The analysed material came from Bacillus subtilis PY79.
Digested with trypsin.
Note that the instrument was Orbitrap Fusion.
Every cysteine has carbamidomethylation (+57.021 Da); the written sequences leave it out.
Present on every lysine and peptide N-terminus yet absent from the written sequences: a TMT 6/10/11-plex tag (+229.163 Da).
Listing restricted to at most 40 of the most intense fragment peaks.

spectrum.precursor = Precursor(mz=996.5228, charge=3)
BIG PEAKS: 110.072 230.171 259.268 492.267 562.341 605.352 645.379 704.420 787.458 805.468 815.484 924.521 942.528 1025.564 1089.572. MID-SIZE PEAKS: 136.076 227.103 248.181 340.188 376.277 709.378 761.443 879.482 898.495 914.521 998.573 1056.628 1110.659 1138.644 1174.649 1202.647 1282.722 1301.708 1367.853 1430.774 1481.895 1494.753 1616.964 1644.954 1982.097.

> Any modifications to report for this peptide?
Yes (oxidation on M7 and oxidation on M18).

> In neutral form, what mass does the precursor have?
2986.547 Da, from (m/z − 1.00728) × 3.

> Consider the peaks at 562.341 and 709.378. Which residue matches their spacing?
The spacing of 147.037 matches methionine (M) with oxidation, whose residue mass is 147.035.

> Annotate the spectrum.
- y1, 376.277
- y3, 562.341
- y4, 709.378
- y6, 879.482
- b2, 492.267
- b3, 605.352
- b4, 704.420
- b5, 805.468
- b6, 942.528
- b7, 1089.572
- b8, 1202.647
- b10, 1494.753
- y4-CH4SO, 645.379
- y6-CH4SO, 815.484
- y8-CH4SO, 1056.628
- y10-CH4SO, 1282.722
- b5-H2O, 787.458
- b6-H2O, 924.521
- b7-CH4SO, 1025.564
- b8-CH4SO, 1138.644
- b9-CH4SO, 1301.708
- a8, 1174.649
- internal PE, 227.103
- internal PEL, 340.188
- immonium H, 110.072
- immonium Y, 136.076
- tag ion, 230.171

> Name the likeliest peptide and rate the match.
FDLVTHM(ox)IYEFPELQGIM(ox)GEK
Confidence in the match: 90%
Could also be: none close

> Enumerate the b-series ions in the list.
b2, b3, b4, b5, b6, b7, b8 and b10.

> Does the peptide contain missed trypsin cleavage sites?
Missed cleavages: none.

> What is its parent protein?
Glycine--tRNA ligase beta subunit (glyS, P54381), residues 395 to 415.